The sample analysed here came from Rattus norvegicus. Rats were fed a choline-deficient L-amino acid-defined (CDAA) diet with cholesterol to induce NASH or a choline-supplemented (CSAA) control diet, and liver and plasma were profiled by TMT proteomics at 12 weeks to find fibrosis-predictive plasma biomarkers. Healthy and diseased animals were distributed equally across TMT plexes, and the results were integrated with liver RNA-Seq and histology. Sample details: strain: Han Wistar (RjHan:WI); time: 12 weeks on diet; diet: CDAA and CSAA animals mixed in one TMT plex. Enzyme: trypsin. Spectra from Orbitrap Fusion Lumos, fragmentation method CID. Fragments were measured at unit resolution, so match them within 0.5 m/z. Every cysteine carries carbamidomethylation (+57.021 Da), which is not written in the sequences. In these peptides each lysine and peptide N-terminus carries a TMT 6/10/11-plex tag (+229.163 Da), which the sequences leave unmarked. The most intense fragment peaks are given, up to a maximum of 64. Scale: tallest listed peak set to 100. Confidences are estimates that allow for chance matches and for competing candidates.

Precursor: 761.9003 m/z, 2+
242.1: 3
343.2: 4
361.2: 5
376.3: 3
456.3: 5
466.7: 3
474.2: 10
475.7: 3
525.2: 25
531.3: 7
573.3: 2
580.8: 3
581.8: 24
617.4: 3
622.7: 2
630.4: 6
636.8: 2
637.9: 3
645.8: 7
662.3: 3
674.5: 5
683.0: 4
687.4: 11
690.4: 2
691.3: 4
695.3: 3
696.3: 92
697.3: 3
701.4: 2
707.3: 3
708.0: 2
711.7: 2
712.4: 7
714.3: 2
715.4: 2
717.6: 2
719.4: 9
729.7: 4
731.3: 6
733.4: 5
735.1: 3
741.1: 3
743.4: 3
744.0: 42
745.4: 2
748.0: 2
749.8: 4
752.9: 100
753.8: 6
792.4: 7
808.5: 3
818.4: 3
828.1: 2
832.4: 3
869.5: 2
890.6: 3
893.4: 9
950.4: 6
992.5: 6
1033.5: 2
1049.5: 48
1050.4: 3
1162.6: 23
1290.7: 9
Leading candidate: ETACTTGVLQTL
Match confidence: near certain, 99%
Modified residues: only the fixed ones; Monoisotopic mass: 1521.7911 Da; Precursor error: -3.3 ppm; Matched intensity: 44%; Cleavages seen: 8 of 11; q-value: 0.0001; Protein match: Aspartyl aminopeptidase (Dnpep, A6JW17); Neutral mass: 1521.786 Da; Residues the ladder does not order: E1-A3, T11-L12
Peak annotations:
y3-H2O 343.2
y3 361.2
y4-H2O 456.3
y4 474.2
b3 531.3
y5 573.3
y6 630.4
b4 691.3
y7-NH3 714.3
prec-H2O^2 752.9
b5 792.4
y8 832.4
b6 893.4
b7 950.4
y9 992.5
b8 1049.5
b8+i 1050.4
b9 1162.6
b10 1290.7